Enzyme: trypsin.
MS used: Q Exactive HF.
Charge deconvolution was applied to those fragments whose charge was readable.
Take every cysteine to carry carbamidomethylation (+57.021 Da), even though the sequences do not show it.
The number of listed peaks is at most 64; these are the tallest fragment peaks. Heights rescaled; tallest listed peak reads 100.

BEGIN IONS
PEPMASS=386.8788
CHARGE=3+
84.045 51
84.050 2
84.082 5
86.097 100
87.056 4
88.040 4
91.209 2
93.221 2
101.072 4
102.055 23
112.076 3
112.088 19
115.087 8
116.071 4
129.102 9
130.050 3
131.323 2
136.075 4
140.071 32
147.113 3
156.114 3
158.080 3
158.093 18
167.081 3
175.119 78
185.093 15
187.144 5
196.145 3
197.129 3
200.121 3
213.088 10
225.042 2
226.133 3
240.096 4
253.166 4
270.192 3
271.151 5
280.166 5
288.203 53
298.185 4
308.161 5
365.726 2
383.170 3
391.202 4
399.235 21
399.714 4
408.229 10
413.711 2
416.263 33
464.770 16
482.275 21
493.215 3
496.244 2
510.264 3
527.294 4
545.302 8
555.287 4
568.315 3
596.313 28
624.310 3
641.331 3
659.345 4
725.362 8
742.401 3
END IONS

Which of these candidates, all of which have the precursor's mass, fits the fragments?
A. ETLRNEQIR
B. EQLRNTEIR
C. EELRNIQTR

Candidate A.

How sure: near certain, 99%
Fragment matches:
84.045: imm(E-H2O)
86.097: imm(L/I)
87.056: imm(N)
101.072: imm(Q)
102.055: a1+
112.088: imm(R-NH3)
158.093: y1-NH3+
175.119: y1+
200.121: y3-NH3++
213.088: b2-H2O+
270.192: y2-H2O+
271.151: internal-RN
288.203: y2+
399.235: y3-NH3+
399.714: y6-NH3++
408.229: y6++
416.263: y3+
464.770: y7++
482.275: b4-H2O+
527.294: y4-H2O+
545.302: y4+
596.313: b5-H2O+
641.331: y5-H2O+
659.345: y5+
725.362: b6-H2O+